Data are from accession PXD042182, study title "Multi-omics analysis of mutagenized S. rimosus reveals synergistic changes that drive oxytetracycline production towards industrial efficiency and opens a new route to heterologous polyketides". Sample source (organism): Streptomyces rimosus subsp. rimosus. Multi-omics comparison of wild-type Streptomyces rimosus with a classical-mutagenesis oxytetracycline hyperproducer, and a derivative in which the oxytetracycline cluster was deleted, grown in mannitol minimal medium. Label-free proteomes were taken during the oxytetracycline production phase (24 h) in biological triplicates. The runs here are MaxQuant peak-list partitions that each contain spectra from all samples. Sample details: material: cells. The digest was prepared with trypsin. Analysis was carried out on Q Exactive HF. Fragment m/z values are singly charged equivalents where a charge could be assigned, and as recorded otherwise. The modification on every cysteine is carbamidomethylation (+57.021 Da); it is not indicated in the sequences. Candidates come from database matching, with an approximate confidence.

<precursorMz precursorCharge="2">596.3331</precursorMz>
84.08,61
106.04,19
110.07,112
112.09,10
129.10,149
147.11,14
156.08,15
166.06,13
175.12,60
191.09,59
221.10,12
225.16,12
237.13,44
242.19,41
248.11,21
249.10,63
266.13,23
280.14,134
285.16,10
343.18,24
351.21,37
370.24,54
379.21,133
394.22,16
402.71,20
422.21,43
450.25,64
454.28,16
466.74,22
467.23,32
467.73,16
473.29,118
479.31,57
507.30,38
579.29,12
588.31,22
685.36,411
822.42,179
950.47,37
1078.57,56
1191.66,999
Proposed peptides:
  LKQHPDGGIAR [confident]
Modified residues: none
Formula: C51H86N18O15
Calculated mass: 1190.6520 Da
Mass error: -0.3 ppm
Matched intensity: 71%
Bonds covered: 7 of 10
Species: Streptomyces rimosus
Order taken from the database: G7-A10
Ions assigned:
imm. K-17: 84.08
imm. H: 110.07
imm. R-17: 112.09
y_1: 175.12
b_2-17: 225.16
b_2: 242.19
y_7(2+): 343.18
b_3: 370.24
internal KQH: 394.22
y_8-18(2+): 402.71
y_9-18(2+): 466.74
y_9-17(2+): 467.23
y_5: 473.29
a_4: 479.31
b_4: 507.30
y_6: 588.31
y_7: 685.36
y_8: 822.42
y_10: 1078.57
precursor: 1191.66